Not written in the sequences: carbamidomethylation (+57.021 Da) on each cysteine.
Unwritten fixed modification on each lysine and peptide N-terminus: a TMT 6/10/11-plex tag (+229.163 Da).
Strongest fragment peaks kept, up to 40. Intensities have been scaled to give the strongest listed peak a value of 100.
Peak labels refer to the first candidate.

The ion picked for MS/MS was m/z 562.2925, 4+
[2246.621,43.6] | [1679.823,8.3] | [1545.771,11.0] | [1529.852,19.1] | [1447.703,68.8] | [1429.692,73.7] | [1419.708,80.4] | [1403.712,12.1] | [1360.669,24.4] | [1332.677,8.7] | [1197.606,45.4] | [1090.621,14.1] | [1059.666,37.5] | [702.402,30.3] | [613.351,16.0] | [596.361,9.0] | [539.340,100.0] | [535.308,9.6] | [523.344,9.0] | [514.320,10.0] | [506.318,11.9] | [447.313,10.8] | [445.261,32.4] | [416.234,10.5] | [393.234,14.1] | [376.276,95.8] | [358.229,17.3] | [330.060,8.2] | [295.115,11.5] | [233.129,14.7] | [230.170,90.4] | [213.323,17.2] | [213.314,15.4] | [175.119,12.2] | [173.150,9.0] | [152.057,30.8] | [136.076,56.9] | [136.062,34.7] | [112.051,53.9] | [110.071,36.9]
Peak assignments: y1 +K = 376.276, y2 +Y = 539.340, y3 +Y = 702.402, b1 +Q = 358.229, b2 +S = 445.261, b4 +PA = 613.351, b9 = 1197.606, b10 +Y = 1360.669, b11 +S = 1447.703, b11-18 = 1429.692, a3 = 514.320, a10 = 1332.677, a11 = 1419.708, Imm-Y = 136.076, tag ion = 230.170
Possible sequences:
  QSPASPERDYSPYYK - 0.99
Elemental formula: C96[13C]8H154N22[15N]2O31
Calculated mass: 2245.1421 Da
Precursor error: -0.5 ppm
Explained intensity: 62%
Backbone bonds with an ion: 9 of 14
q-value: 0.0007
Protein: Keratin, type I cytoskeletal 13 (KRT13, P13646)
Species: Homo sapiens

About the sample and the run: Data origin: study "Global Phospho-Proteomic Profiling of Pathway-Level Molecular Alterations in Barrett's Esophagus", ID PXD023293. The origin of the sample is Homo sapiens. Recorded for this sample: material: esophageal biopsy; multiplexed: Barrett's esophagus, paired adjacent normal and non-Barrett's control biopsies. Protein cleavage by trypsin. The spectra were recorded on Q Exactive HF-X. These are deconvoluted peaks, so an ion of higher charge, the precursor included, can appear at its 1+ m/z.